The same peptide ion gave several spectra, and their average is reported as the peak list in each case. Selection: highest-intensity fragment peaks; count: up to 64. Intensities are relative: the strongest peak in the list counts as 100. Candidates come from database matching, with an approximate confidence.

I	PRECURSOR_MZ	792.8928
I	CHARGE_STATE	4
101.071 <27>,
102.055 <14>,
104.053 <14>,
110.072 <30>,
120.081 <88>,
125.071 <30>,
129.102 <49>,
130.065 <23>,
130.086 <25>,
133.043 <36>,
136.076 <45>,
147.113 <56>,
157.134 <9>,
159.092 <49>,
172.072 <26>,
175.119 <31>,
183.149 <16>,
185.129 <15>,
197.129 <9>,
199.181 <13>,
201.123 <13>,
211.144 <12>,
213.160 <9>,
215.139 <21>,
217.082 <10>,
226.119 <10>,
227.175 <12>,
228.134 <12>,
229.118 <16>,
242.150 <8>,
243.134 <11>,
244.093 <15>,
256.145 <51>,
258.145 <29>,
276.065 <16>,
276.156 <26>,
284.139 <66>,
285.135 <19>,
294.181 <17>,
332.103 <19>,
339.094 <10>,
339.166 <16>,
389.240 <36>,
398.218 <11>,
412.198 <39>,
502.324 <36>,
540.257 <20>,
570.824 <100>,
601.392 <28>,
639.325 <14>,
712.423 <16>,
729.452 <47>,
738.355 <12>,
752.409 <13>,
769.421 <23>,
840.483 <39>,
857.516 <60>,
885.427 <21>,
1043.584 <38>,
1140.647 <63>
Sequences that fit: {"GNC(+57.02)DSEVDQMLLHFPITAPWQQVLLEK": "fairly high"}
Mods: carbamidomethylation on C3; Molecular formula: C141H218N36O43S2; Calculated monoisotopic mass: 3167.5420 Da; Explained intensity: 83%; From protein: Phosphodiesterase YfcE (yfcE, P67095); Organism: Escherichia coli
Peak annotations: {"y1": 147.11, "y2": 276.16, "y3": 389.24, "y4": 502.32, "y5": 601.39, "y6": 729.45, "y7": 857.52, "y8": 1043.58, "y9": 1140.65, "y9(2+)": 570.82, "b2": 172.07, "b3": 332.10, "y1-18": 129.10, "y1-17": 130.09, "y2-18": 258.15, "y6-17": 712.42, "y7-17": 840.48, "int. PI-28": 183.15, "int. IT-18": 197.13, "int. LL-28": 199.18, "int. EV-28": 201.12, "int. PI": 211.14, "int. VL": 213.16, "int. IT": 215.14, "int. SE": 217.08, "int. LL": 227.18, "int. QV": 228.13, "int. EV": 229.12, "int. LE": 243.13, "int. DQ": 244.09, "int. PW-28": 256.15, "int. C(+57.02)D": 276.07, "int. PW": 284.14, "int. HF": 285.14, "int. LHF": 398.22, "int. PWQ": 412.20, "int. PWQQ": 540.26, "int. PWQQV": 639.33, "int. PWQQVL": 752.41, "imm(Q)": 101.07, "imm(E)": 102.06, "imm(M)": 104.05, "imm(H)": 110.07, "imm(F)": 120.08, "imm(C(cam))": 133.04, "imm(W)": 159.09}

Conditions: Organism of origin: Escherichia coli. The experiment used HCD for fragmentation.